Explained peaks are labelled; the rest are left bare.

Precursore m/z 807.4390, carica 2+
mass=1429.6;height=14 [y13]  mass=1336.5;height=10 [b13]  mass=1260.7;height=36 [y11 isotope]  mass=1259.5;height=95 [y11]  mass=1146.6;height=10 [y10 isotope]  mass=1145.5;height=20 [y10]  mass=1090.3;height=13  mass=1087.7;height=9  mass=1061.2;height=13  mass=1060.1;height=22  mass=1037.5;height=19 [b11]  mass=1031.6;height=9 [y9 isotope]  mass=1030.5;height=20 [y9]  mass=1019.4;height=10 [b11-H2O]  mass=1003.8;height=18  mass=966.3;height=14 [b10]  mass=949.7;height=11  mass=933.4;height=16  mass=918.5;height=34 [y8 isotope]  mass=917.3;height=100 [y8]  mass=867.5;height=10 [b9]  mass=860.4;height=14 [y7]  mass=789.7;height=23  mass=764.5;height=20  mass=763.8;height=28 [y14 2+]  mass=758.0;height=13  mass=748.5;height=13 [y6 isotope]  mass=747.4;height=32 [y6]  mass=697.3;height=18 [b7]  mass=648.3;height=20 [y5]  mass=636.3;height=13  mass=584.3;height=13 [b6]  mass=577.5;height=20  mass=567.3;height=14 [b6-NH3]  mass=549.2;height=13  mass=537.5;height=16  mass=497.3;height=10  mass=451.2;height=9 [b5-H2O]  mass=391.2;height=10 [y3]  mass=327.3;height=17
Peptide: SPGINDIGIVAWIMK
Chance of being right: 99%
Theoretical neutral mass: 1612.8647 Da
Precursor error: -0.8 ppm
Matched intensity: 70%
From protein: Acetyl-CoA carboxylase 1 (ACC1, Q8S6N5)
Residues: 1581-1595
Species: Oryza sativa

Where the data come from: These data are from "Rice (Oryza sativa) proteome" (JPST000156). Biological source: Oryza sativa. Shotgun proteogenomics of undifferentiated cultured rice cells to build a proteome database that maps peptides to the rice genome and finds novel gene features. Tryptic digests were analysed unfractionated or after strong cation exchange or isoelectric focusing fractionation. Experimental condition: material: undifferentiated cultured cells; extract: tryptic digest. Enzyme: trypsin. Instrument of acquisition: LTQ Orbitrap. Expect fragment mass errors of up to 0.5 m/z.